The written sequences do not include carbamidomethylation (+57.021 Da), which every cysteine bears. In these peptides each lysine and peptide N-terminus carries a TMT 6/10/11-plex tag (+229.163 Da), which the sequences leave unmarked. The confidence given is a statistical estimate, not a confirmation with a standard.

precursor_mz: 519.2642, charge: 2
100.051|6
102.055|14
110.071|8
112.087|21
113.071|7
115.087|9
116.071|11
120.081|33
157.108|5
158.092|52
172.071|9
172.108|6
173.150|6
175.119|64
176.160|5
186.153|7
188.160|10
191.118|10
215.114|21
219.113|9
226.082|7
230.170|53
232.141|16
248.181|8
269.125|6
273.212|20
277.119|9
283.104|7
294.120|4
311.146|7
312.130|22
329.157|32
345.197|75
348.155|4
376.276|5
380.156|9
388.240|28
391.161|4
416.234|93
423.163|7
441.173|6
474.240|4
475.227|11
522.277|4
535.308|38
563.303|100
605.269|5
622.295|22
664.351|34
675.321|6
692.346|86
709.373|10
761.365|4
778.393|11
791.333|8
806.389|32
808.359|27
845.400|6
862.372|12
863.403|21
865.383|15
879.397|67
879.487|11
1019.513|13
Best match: DAFENGR (0.95)
Elemental formula: C41[13C]4H69N12[15N]O15; Monoisotopic mass: 1036.5141 Da; Precursor error: -0.2 ppm; Cleavages seen: 6 of 6; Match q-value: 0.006; Protein match: Cytosolic 10-formyltetrahydrofolate dehydrogenase (ALDH1L1, O75891); Neutral mass: 1036.514 Da; Residues the ladder does not order: none
What each peak is: 102.06 [imm E] | 112.09 [imm R-NH3] | 120.08 [imm F] | 157.11 [y1-H2O] | 158.09 [y1-NH3] | 172.07 [internal-NG] | 175.12 [y1] | 191.12 [internal-AF-CO] | 215.11 [y2-NH3] | 219.11 [internal-AF] | 230.17 [tag ion] | 232.14 [y2] | 277.12 [internal-FE] | 329.16 [y3-NH3] | 345.20 [b1] | 348.16 [internal-AFE] | 388.24 [a2] | 391.16 [internal-FEN] | 416.23 [b2] | 475.23 [y4] | 535.31 [a3] | 563.30 [b3] | 605.27 [y5-NH3] | 622.30 [y5] | 664.35 [a4] | 675.32 [y6-H2O] | 692.35 [b4] | 778.39 [a5] | 806.39 [b5] | 845.40 [b6-H2O] | 863.40 [b6]

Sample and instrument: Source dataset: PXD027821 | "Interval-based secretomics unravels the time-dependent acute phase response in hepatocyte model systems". Source species: Homo sapiens. The sample: material: secretome (cell culture supernatant). The digestion used trypsin. Data acquired on Q Exactive.